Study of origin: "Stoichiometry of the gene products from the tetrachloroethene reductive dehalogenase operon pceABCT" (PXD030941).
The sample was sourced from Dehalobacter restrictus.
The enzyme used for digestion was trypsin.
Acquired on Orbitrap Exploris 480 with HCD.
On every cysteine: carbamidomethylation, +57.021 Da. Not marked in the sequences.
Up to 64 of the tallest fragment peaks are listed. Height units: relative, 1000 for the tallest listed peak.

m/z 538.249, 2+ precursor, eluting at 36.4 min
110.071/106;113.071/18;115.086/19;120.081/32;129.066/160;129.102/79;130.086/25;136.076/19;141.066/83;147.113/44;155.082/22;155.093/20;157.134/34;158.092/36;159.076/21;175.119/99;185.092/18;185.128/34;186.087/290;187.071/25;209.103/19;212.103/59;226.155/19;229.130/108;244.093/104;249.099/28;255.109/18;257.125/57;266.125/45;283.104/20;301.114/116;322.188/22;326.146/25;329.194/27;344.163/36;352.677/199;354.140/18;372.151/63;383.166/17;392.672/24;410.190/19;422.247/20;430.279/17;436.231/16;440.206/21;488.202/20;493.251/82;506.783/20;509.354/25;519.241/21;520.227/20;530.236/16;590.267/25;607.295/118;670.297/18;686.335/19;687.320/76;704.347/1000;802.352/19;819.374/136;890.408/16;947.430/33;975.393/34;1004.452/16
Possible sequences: {"AGGADPNGNFR": "99%"}
Intensity explained: 76%; Cleavages seen: 10 of 10; Precursor neutral mass: 1074.483 Da
Peak identities: 120.081 (immonium F); 129.066 (b2); 158.092 (a3); 159.076 (int AD-CO); 175.119 (y1); 186.087 (b3); 187.071 (int AD); 212.103 (int PN); 229.130 (a4); 244.093 (int GAD); 257.125 (b4); 301.114 (int GGAD); 322.188 (y2); 344.163 (y6-NH3²⁺); 352.677 (y6²⁺); 354.140 (b5-H2O); 372.151 (b5); 383.166 (int PNGN); 410.190 (y7²⁺); 436.231 (y3); 493.251 (y4); 530.236 (int PNGNF); 590.267 (y5-NH3); 607.295 (y5); 687.320 (y6-NH3); 704.347 (y6); 802.352 (y7-NH3); 819.374 (y7); 890.408 (y8); 947.430 (y9); 1004.452 (y10)